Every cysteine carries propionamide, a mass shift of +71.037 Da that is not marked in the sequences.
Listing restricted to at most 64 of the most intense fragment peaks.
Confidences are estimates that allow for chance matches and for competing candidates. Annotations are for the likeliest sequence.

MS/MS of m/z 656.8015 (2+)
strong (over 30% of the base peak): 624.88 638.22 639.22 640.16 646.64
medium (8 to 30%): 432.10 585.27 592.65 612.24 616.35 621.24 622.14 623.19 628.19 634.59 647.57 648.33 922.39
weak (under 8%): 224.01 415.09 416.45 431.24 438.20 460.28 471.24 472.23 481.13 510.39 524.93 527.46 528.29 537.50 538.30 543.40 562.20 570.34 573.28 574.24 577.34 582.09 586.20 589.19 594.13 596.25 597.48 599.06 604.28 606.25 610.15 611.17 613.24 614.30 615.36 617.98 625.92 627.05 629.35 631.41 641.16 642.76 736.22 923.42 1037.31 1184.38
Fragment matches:
mz,ion
922.39,y8
592.65,y10++
1037.31,y9
1184.38,y10
736.22,y6
573.28,y5
431.24,b4-NH3
923.42,y8 13C
577.34,b5
460.28,y4
Suggested sequence: KM(ox)DGEYLGNNR [strong]
Molecular formula: C53H85N17O20S | Calculated monoisotopic mass: 1311.5877 Da | Bond coverage: 6 of 10 | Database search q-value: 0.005 | Observed mass: 1311.588 Da | Residues the ladder does not order: G4-E5, G8-R11

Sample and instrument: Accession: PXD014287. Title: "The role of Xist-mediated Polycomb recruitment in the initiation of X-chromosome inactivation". The biological source of the sample is Mus musculus. Conditions of this sample: strain: male embryonic stem cells, Xist-TetOP; material: differentiating embryonic stem cells; treatment: doxycycline (Xist induction); dose: 1.5 µg/ml; time: day 3 of differentiation; medium: LIF withdrawal differentiation medium (DMEM, 10% FBS); extract: Xist ChIRP pull-down, SDS-PAGE separated. Proteolytic enzyme: trypsin. Acquisition instrument: LTQ Orbitrap Velos. Low-resolution MS/MS; allow 0.5 m/z on fragment masses.